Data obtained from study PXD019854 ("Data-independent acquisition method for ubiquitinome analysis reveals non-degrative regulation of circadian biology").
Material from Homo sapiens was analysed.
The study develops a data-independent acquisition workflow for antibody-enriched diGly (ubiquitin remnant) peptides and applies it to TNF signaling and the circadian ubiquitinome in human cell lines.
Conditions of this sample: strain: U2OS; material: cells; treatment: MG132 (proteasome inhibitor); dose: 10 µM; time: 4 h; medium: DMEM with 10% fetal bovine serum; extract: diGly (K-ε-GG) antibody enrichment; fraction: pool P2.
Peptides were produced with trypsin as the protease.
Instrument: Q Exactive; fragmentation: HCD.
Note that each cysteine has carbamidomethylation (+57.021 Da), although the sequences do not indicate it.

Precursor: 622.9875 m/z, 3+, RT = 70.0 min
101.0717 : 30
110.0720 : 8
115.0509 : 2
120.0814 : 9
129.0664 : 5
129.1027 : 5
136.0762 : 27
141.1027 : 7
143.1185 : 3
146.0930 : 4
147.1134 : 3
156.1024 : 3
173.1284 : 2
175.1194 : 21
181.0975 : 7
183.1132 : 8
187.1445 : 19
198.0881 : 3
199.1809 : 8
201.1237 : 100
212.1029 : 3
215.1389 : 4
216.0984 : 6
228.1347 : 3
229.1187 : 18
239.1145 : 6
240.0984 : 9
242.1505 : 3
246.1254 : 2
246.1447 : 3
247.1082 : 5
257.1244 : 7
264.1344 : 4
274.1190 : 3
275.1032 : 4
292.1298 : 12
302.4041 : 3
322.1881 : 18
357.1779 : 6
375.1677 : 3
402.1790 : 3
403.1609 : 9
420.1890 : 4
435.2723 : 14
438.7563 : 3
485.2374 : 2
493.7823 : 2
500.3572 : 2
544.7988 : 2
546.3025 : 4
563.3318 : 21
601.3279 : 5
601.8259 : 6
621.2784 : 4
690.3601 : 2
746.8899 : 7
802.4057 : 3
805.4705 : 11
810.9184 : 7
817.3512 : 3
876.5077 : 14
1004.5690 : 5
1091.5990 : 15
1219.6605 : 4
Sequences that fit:
1. DLQQYQSQAK(+114.04)QLFR | secure
Elemental formula: C81H127N25O26; Mass error: +1.2 ppm
Peak identities:
- 101.0717: immonium Q
- 120.0814: immonium F
- 136.0762: immonium Y
- 175.1194: y1
- 198.0881: int QS-18
- 201.1237: a2
- 216.0984: int QS
- 229.1187: b2
- 242.1505: int LQ
- 257.1244: int QQ
- 264.1344: int QY-28
- 292.1298: int QY
- 322.1881: y2
- 357.1779: b3
- 420.1890: int QQY
- 435.2723: y3
- 438.7563: y6^2
- 485.2374: b4
- 546.3025: y8^2
- 563.3318: y4
- 601.3279: y9-18^2
- 601.8259: y9-18^2 13C
- 746.8899: y11-18^2
- 805.4705: y5
- 810.9184: y12-18^2
- 876.5077: y6
- 1004.5690: y7
- 1091.5990: y8
- 1219.6605: y9